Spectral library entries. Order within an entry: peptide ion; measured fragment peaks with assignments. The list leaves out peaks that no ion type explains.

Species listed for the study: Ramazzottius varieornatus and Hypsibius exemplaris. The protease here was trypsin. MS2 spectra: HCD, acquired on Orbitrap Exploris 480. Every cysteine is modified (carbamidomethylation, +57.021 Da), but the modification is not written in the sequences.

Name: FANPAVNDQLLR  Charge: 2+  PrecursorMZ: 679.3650
169.098: I = 13 internal PA
175.118: I = 15 y1
191.118: I = 36 a2
212.101: I = 10 internal NP
219.113: I = 35 b2
333.153: I = 16 b3
513.293: I = 38 y9++
529.344: I = 10 y4
644.371: I = 10 y5
758.416: I = 36 y6
857.484: I = 45 y7
928.516: I = 25 y8
1025.574: I = 100 y9
Assignment confidence: high, 99%

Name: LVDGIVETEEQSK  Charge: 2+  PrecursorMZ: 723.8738
185.165: I = 100 a2
213.160: I = 36 b2
229.120: I = 4 internal VE
231.099: I = 4 internal ET
234.144: I = 6 y2
286.139: I = 23 internal DGI
328.186: I = 12 b3
357.214: I = 7 a4
362.204: I = 8 y3
367.200: I = 5 b4-H2O
385.209: I = 32 b4
399.224: I = 16 internal GIVE
466.218: I = 4 y8-H2O++
470.301: I = 18 a5
473.233: I = 4 y4-H2O
491.245: I = 13 y4
498.292: I = 12 b5
620.290: I = 12 y5
721.337: I = 27 y6
832.372: I = 10 y7-H2O
850.380: I = 43 y7
931.436: I = 4 y8-H2O
949.446: I = 98 y8
1062.540: I = 8 y9
1119.561: I = 19 y10
1217.553: I = 4 y11-NH3
1234.580: I = 74 y11
Assignment confidence: high, 99%

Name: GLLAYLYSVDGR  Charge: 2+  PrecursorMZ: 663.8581
232.140: I = 48 y2
284.197: I = 56 b3
533.272: I = 35 y5
696.329: I = 96 y6
809.414: I = 48 y7
972.483: I = 100 y8
1043.510: I = 64 y9
Assignment confidence: high, 99%